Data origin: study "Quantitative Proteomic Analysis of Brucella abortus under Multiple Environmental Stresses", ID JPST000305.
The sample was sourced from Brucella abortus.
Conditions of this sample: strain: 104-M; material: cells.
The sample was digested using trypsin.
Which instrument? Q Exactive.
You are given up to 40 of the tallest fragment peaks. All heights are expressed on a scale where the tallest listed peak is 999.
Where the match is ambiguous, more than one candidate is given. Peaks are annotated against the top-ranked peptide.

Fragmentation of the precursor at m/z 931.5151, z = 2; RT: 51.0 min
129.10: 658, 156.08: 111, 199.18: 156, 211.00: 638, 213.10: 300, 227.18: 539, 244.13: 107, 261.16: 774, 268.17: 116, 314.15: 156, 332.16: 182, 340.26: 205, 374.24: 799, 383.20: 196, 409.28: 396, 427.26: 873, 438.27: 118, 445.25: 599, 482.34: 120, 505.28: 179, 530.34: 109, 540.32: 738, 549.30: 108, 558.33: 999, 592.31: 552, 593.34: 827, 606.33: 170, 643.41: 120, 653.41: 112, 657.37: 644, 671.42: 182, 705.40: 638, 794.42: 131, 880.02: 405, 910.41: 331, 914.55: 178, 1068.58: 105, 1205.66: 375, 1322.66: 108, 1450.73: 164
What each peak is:
* 261.16 = y2
* 374.24 = y3
* 657.37 = y5
* 794.42 = y6
* 1450.73 = y12
* 1068.58 = b10
* 1205.66 = b11
* 129.10 = y1-H2O
* 244.13 = y2-NH3
Hits:
* LGLKEDEAIVHPWINK | 90%
PTMs: none; Formula: C86H136N22O24; Precursor mass error: +3.1 ppm; Share of listed intensity explained: 26%; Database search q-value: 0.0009; Protein match: Protein translocase subunit SecA (secA, Q57AV4); Protein positions: 606-621; Protein's organism: Brucella abortus